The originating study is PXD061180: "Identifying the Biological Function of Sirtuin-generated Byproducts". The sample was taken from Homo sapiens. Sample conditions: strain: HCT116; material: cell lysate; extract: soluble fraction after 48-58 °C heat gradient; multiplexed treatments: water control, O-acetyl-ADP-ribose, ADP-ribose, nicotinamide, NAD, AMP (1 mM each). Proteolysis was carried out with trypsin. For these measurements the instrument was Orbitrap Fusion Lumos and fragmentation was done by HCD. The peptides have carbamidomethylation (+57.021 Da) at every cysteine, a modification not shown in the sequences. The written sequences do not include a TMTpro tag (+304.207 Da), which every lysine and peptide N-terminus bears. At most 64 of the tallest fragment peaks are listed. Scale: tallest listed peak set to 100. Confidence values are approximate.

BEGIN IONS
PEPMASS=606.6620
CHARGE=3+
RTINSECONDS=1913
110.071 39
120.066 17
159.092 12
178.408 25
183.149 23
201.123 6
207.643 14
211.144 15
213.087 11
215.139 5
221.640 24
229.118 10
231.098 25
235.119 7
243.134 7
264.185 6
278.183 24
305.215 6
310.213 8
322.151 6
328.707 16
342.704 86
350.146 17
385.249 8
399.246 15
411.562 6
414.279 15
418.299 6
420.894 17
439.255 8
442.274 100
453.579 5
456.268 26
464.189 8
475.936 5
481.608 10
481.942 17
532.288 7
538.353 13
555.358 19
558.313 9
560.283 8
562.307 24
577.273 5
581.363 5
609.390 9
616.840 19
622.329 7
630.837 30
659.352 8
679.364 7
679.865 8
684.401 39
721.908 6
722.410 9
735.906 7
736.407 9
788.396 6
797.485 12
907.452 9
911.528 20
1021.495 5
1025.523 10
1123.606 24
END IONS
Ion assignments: 110.07 = imm. H | 120.07 = y1 | 183.15 = int(PI-CO) | 201.12 = int(VE-CO) | 211.14 = int(PI) | 213.09 = int(PD) | 215.14 = int(LE-CO) | 221.64 = b1²⁺ | 229.12 = int(VE) | 231.10 = y2-H2O | 235.12 = int(HP) | 243.13 = int(LE) | 278.18 = b2²⁺ | 305.22 = tag ion | 310.21 = int(PIV) | 342.70 = b3²⁺ | 350.15 = int(PDH) | 399.25 = b4²⁺ | 414.28 = a1 | 439.26 = int(PIVE) | 442.27 = b1 | 456.27 = b5²⁺ | 464.19 = int(NPDH) | 555.36 = b2 | 558.31 = y5 | 560.28 = int(PDHPI) | 562.31 = b7²⁺ | 622.33 = b8-NH3²⁺ | 630.84 = b8²⁺ | 659.35 = int(PDHPIV) | 679.36 = b9²⁺ | 679.87 = b9²⁺ 13C | 684.40 = b3 | 735.91 = b10²⁺ | 736.41 = b10²⁺ 13C | 797.49 = b4 | 907.45 = y8 | 911.53 = b5 | 1021.50 = y9 | 1123.61 = b7
Assignment: HLEINPDHPIVET
How sure: 99%
Monoisotopic mass: 1816.9644 Da
Source protein: Heat shock protein HSP 90-beta (HSP90AB1, P08238)
Protein positions: 625-637
Species: Homo sapiens
Order not fixed by the main ion series: P6-D7, V11-E12